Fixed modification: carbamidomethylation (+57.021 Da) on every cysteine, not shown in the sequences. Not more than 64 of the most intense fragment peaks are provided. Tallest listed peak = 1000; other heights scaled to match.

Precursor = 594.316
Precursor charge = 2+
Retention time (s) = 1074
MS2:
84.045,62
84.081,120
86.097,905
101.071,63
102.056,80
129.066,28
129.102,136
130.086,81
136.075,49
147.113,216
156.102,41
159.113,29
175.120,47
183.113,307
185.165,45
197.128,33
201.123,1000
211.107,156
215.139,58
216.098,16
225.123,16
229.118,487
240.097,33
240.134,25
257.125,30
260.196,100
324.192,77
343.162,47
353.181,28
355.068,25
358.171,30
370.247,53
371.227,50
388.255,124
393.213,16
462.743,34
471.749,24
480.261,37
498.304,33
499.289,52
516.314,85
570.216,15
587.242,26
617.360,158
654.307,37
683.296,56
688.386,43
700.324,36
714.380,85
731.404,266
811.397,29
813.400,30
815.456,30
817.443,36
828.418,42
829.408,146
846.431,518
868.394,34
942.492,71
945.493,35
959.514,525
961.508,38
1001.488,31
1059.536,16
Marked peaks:
147.11 → y1 +K
260.20 → y2 +L
388.26 → y3 +Q
516.31 → y4 +Q
617.36 → y5 +T
731.40 → y6 +N
846.43 → y7 +D
959.51 → y8 +L
480.26 → y8(2+)
229.12 → b2 +EV
129.10 → y1-H2O
130.09 → y1-NH3
370.25 → y3-H2O
371.23 → y3-NH3
498.30 → y4-H2O
499.29 → y4-NH3
714.38 → y6-NH3
828.42 → y7-H2O
829.41 → y7-NH3
942.49 → y8-NH3
471.75 → y8-NH3(2+)
211.11 → b2-H2O
324.19 → b3-H2O
654.31 → b6-H2O
102.06 → a1
201.12 → a2
216.10 → int NT
257.13 → int QQ
343.16 → int LDN
358.17 → int TQQ
84.05 → immonium E-H2O
84.08 → immonium K-NH3
86.10 → immonium L/I
101.07 → immonium Q
What it could be:
1. EVLDNTQQLK 0.99
PTMs: none; Formula: C50H86N14O19; Matched intensity: 82%; Bond coverage: 8 of 9; Source protein: Phenylalanine-4-hydroxylase (PAH, P00439); Order taken from the database: E1-V2

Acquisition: Sample organism: Homo sapiens. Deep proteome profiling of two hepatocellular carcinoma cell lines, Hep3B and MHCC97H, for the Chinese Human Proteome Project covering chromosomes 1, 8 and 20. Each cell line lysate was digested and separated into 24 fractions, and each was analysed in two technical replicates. Experimental condition: run type: fraction series; strain: Hep3B; material: cells; health: hepatocellular carcinoma; method: Q Exactive, data-dependent LC-MS/MS; fraction: fraction 18. Fragmentation | HCD.